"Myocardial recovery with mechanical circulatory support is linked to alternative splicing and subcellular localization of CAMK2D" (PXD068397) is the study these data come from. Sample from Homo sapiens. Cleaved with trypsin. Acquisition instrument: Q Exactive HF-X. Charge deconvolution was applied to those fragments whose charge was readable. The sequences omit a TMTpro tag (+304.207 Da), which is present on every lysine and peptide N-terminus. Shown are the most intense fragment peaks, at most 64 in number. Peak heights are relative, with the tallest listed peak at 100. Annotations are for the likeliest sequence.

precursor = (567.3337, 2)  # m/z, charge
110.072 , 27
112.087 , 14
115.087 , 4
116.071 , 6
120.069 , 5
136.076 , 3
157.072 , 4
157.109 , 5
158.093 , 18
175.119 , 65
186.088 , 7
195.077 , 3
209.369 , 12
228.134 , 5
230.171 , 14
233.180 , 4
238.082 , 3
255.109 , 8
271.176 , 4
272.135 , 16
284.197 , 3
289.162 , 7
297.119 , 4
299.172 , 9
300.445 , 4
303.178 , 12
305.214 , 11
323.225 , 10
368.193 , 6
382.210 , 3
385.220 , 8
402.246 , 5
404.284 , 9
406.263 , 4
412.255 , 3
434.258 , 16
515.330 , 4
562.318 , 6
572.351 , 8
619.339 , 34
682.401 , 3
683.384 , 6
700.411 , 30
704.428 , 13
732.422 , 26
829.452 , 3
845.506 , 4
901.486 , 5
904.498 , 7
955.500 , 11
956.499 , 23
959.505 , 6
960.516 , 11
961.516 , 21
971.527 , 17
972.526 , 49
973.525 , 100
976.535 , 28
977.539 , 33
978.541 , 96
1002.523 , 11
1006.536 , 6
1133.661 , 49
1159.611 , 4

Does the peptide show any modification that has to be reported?
Nope.

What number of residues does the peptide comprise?
It contains 7 residues.

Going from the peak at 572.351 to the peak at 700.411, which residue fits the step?
The interval measures 128.060 and matches glutamine (Q), residue mass 128.059.

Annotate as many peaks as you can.
| m/z | ion |
|---|---|
| 175.119 | y_1 |
| 289.162 | y_2 |
| 402.246 | y_3 |
| 515.330 | y_4 |
| 572.351 | y_5 |
| 700.411 | y_6 |
| 434.258 | b_1 |
| 562.318 | b_2 |
| 619.339 | b_3 |
| 732.422 | b_4 |
| 845.506 | b_5 |
| 157.109 | y_1-H2O |
| 158.093 | y_1-NH3 |
| 272.135 | y_2-NH3 |
| 385.220 | y_3-NH3 |
| 683.384 | y_6-NH3 |
| 406.263 | a_1 |
| 704.428 | a_4 |
| 1133.661 | p |
| 284.197 | int(GLL) |
| 299.172 | int(QGL) |
| 412.255 | int(QGLL) |
| 112.087 | R-NH3 immonium |
| 305.214 | intact tag |

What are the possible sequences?
EQGLLNR - almost certain

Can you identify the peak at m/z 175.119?
m/z 175.119 is identified as y_1, representing the last residue (R), charge 1+.

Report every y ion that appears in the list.
y1, y2, y3, y4, y5 and y6.

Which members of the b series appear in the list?
b1, b2, b3, b4 and b5.